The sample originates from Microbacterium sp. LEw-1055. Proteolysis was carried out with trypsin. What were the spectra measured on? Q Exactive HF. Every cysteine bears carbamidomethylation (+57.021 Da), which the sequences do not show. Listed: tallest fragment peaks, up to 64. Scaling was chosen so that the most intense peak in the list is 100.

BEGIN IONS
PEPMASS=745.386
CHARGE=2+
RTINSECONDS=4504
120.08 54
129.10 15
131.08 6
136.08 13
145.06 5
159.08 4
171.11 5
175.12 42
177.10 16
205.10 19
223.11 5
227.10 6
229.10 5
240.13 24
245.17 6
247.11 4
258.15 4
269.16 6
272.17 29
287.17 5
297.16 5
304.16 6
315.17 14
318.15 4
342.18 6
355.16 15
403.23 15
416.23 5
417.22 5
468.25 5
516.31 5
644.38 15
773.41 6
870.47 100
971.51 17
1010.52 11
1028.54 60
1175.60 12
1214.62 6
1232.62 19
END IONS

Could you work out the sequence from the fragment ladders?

The neutral mass of the precursor (m/z 745.386, 2+) is 1488.757 Da.

y ions in order from the C-terminus, measured from water plus a proton (19.018):
y1 175.12: +156.10 = R
y2 304.16: +129.04 = E
y3 403.23: +99.07 = V
y4 516.31: +113.08 = L/I
y5 644.38: +128.07 = Q
y6 773.41: +129.03 = E
y7 870.47: +97.06 = P
y8 971.51: +101.04 = T
y9 1028.54: +57.03 = G
y10 1175.60: +147.06 = F
y11 1232.62: +57.02 = G
What remains between the final y ion and the whole peptide (MH+)? 257.14 = perhaps E + K, or R + T (order unknown)

For the b series, read from the N-terminus and start from a proton (1.007):
b2 145.06: +144.05 = perhaps G + S (order unknown)
b3 258.15: +113.09 = L/I
b4 315.17: +57.02 = G

These singly charged ions give only part of the sequence: [gap 144.05]LGFGTPEQLVER. Each L may be isoleucine.

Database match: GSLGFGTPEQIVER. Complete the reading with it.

144.05 = GS (calculated 144.053)
The peptide's calculated mass is 1488.757 Da.

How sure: secure, 99%
Annotation:
y1 175.12
y2 304.16
y3 403.23
y4 516.31
y5 644.38
y6 773.41
y7 870.47
y8 971.51
y9 1028.54
y10 1175.60
y11 1232.62
b2 145.06
b3 258.15
b4 315.17
y9-18 1010.52
y11-18 1214.62
b3-18 240.13
b4-18 297.16
a4 287.17
internal GT-28 131.08
internal GT 159.08
internal LG 171.11
internal GF-28 177.10
internal GF 205.10
internal PE 227.10
internal PEQ 355.16
internal PEQI 468.25
imm. F 120.08